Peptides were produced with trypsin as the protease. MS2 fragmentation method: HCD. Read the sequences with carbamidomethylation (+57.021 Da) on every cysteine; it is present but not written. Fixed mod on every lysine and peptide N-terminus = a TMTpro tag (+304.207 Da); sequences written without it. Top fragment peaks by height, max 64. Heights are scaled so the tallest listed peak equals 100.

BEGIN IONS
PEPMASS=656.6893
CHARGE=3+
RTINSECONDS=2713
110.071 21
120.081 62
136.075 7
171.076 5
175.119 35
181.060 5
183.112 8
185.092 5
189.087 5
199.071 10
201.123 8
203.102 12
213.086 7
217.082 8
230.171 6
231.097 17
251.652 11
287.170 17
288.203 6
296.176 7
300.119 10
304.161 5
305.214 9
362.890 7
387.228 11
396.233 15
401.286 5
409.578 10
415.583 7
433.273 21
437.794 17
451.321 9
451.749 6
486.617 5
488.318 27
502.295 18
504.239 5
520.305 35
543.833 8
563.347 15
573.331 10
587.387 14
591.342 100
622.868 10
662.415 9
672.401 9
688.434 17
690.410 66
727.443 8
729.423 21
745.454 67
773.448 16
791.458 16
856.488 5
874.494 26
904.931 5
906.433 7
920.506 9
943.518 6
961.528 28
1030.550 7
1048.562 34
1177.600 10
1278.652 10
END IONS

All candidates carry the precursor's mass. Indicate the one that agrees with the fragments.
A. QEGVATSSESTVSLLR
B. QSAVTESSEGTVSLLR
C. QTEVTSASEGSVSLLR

Answer: B (QSAVTESSEGTVSLLR). How many b and y ions match? 7 for A, 18 for B and 6 for C.

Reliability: high
Identified fragments:
- y1, 175.119
- internal VT-H2O, 183.112
- internal ES-CO, 189.087
- internal ES-H2O, 199.071
- internal VT, 201.123
- internal TE-CO, 203.102
- internal TE-H2O, 213.086
- internal ES, 217.082
- internal TE, 231.097
- y2, 288.203
- tag ion, 305.214
- y3, 401.286
- b1, 433.273
- y4, 488.318
- b2-H2O, 502.295
- b2, 520.305
- a3, 563.347
- b3-H2O, 573.331
- y5, 587.387
- b3, 591.342
- a4, 662.415
- b4-H2O, 672.401
- y6, 688.434
- b4, 690.410
- y7-H2O, 727.443
- y7, 745.454
- b5-H2O, 773.448
- b5, 791.458
- y8-H2O, 856.488
- y8, 874.494
- b6, 920.506
- y9-H2O, 943.518
- y9, 961.528
- y10-H2O, 1030.550
- y10, 1048.562
- y11, 1177.600
- y12, 1278.652